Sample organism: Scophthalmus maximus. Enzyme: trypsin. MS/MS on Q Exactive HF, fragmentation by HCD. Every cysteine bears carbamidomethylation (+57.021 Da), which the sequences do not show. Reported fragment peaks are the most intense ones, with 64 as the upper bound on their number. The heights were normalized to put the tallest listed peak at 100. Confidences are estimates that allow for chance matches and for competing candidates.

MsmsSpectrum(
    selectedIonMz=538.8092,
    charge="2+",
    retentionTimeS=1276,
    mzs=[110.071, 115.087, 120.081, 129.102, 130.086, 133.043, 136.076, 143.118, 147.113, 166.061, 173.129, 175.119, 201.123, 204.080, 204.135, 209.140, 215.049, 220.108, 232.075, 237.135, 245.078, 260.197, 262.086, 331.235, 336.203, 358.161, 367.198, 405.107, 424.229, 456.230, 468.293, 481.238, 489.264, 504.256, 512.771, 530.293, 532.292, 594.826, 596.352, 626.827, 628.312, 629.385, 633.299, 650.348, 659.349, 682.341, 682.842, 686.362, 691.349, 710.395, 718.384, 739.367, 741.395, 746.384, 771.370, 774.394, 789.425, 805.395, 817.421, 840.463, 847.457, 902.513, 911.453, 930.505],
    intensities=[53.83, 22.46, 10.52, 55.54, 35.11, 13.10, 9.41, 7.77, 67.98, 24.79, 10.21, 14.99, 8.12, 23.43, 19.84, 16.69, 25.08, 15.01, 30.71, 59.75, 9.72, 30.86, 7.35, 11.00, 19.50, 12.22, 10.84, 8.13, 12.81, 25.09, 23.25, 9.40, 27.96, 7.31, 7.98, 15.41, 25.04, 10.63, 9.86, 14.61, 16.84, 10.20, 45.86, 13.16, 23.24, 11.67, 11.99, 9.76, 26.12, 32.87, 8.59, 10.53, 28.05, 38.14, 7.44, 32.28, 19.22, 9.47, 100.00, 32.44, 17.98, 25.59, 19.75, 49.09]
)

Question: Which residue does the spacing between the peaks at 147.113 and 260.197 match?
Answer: Taking the difference yields 113.084, in agreement with leucine or isoleucine (L/I), residue mass 113.084.

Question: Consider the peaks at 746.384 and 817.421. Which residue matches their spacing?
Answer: The spacing of 71.037 matches alanine (A), whose residue mass is 71.037.

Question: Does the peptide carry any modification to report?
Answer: None.

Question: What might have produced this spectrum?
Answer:
1. RFAEEIALK, probability 99%

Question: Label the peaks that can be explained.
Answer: b7 at 817.421 | y1 at 147.113 | y1-18 at 129.102 | b8 at 930.505 | b5 at 633.299 | b6 at 746.384 | y1-17 at 130.086 | y2 at 260.197 | a8 at 902.513 | a7 at 789.425 | prec-17^2 at 530.293 | y3 at 331.235 | imm F at 120.081 | a6 at 718.384 | b4 at 504.256

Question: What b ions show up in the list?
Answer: b4, b5, b6, b7 and b8.